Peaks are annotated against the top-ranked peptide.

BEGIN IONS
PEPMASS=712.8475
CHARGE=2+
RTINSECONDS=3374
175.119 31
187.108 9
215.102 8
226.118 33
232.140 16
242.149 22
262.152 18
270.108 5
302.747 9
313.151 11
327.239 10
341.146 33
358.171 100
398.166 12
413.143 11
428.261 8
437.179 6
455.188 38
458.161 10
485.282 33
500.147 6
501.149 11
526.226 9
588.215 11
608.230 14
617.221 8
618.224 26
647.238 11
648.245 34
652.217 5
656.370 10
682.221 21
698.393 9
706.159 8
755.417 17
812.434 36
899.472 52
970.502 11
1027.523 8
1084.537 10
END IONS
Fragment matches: y1 +R at 175.119 | y2 +G at 232.140 | y4 +PV at 428.261 | y5 +G at 485.282 | y8 +GGV at 698.393 | y9 +G at 755.417 | y10 +G at 812.434 | y11 +S at 899.472 | y12 +A at 970.502 | y13 +G at 1027.523 | y14 +G at 1084.537 | b3 +[Gln->pyro-Glu]-QTG at 270.108 | b4 +A at 341.146 | b5 +G at 398.166 | b6 +G at 455.188 | b7 +A at 526.226 | b6-H2O at 437.179 | a4 at 313.151
Possible peptides:
1. [Gln->pyro-Glu]-QTGAGGASGGGGVGPVGR - firm
Chemical formula: C57H93N21O22; Calculated monoisotopic mass: 1423.6804 Da; Cleavages seen: 12 of 17; Protein's organism: Chlamydomonas reinhardtii; Precursor neutral mass: 1423.680 Da; Residues whose order the peaks leave open: Q1-G3, G11-V13, P15-V16

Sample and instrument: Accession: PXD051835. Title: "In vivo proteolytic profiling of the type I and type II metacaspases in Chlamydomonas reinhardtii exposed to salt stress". Sample species: Chlamydomonas reinhardtii. Sample conditions: material: cells; extract: N-terminal peptides enriched by strong cation exchange; mix: wild type (light label) and metacaspase mutant (heavy label). Digestion protease: trypsin. The measurements used Q Exactive HF as the mass spectrometer and HCD for fragmentation.